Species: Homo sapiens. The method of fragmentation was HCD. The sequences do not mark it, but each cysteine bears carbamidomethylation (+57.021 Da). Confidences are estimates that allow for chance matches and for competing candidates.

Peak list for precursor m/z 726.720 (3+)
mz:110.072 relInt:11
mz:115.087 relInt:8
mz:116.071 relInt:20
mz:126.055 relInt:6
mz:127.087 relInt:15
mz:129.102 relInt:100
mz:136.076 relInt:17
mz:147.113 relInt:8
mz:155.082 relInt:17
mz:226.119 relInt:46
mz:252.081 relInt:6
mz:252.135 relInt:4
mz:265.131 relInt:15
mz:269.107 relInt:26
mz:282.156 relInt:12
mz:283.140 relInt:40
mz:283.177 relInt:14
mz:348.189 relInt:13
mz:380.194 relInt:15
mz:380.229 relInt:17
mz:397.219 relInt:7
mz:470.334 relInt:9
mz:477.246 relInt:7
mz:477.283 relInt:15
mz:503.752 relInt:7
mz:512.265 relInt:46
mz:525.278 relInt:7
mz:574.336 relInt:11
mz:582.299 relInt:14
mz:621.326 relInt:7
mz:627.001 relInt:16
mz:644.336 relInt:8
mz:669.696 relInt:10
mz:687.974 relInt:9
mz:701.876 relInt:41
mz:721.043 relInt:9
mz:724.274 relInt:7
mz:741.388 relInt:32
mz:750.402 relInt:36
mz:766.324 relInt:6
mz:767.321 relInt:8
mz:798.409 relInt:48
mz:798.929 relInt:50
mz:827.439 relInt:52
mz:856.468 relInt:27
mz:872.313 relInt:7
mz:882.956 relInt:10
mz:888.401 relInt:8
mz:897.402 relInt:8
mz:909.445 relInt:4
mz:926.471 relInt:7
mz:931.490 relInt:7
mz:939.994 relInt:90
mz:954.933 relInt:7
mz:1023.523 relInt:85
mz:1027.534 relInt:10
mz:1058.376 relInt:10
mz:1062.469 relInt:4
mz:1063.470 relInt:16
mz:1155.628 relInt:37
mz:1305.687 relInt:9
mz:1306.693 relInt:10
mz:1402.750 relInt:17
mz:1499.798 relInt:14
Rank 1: GNKPQGPPPPGKPQGPPAQGGSK (very strong, 99%)
Modifications: none
Chemical formula: C95H152N30O29
Share of listed intensity explained: 81%
Bonds covered: 16 of 22
Taxon: Homo sapiens
Residues whose order the peaks leave open: G1-N2, P10-G11, P17-Q19, G20-S22
Fragment matches:
mz,ion
147.113,y1
348.189,y4
644.336,y7
741.388,y8
798.409,y9
926.471,y10
1023.523,y11
512.265,y11^2
1305.687,y14
1402.750,y15
701.876,y15^2
1499.798,y16
750.402,y16^2
798.929,y17^2
827.439,y18^2
939.994,y20^2
627.001,y20^3
669.696,y21^3
397.219,b4
525.278,b5
582.299,b6
1027.534,b11
1155.628,b12
129.102,y1-H2O
909.445,y10-NH3
503.752,y11-NH3^2
882.956,y19-NH3^2
931.490,y20-NH3^2
282.156,b3-H2O
283.140,b3-NH3
380.194,b4-NH3
477.246,b10-NH3^2
721.043,precursor-NH3^3
127.087,int. GP-CO
155.082,int. GP
226.119,int. PQ
252.135,int. GPP
283.177,int. PGK
380.229,int. PPGK
477.283,int. PPPGK
574.336,int. PPPPGK
1306.693,y14+i